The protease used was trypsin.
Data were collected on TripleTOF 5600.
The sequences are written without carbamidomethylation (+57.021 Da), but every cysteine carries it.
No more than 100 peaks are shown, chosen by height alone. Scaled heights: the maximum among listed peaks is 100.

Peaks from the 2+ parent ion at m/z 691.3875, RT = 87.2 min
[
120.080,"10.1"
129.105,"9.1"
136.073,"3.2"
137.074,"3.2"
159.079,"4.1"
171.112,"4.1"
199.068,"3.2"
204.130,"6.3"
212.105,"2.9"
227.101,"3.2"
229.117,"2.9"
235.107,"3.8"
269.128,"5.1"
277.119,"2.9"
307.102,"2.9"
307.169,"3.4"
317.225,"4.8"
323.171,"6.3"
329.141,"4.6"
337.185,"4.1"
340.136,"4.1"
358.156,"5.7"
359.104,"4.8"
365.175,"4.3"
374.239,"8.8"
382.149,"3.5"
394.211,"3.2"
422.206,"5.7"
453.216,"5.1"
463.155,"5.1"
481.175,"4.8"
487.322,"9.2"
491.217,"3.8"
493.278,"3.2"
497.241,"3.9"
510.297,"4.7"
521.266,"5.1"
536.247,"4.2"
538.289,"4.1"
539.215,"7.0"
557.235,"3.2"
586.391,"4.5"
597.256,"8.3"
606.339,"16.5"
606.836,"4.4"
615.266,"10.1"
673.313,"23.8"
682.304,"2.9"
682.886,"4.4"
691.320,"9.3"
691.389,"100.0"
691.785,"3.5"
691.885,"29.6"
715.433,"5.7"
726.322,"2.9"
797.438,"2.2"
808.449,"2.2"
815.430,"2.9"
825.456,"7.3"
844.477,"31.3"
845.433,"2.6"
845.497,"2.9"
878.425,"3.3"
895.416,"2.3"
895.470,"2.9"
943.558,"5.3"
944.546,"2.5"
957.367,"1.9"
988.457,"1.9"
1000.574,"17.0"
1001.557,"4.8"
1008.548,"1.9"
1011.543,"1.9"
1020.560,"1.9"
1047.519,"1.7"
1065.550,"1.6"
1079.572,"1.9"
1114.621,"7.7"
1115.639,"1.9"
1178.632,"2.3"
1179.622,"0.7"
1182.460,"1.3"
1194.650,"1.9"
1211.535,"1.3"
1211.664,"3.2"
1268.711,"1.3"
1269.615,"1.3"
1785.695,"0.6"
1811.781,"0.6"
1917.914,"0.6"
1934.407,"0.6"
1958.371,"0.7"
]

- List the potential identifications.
  1) LGPNGVEEVLGLGK	0.99

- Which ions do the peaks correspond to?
  171.11: b2
204.13: y2
365.18: b4-NH3
374.24: y4
422.21: b5-NH3
487.32: y5
521.27: b6-NH3
538.29: b6
586.39: y6
606.34: y12(2+)
606.84: y12(2+) M+1
682.89: parent-NH3(2+)
691.39: parent(2+)
691.89: parent(2+) M+1
715.43: y7
844.48: y8
878.43: b9-NH3
943.56: y9
1000.57: y10
1008.55: b10
1065.55: b11
1114.62: y11
1178.63: b12
1194.65: y12-NH3
1211.66: y12

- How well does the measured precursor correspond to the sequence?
  The error is -0.6 ppm, given a calculated m/z of 691.3879.

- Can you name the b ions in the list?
  b2, b6, b10, b11 and b12.

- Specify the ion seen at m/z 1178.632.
  Ion b12 is the peak at m/z 1178.632: the first 12 residues (LGPNGVEEVLGL), charge 1+.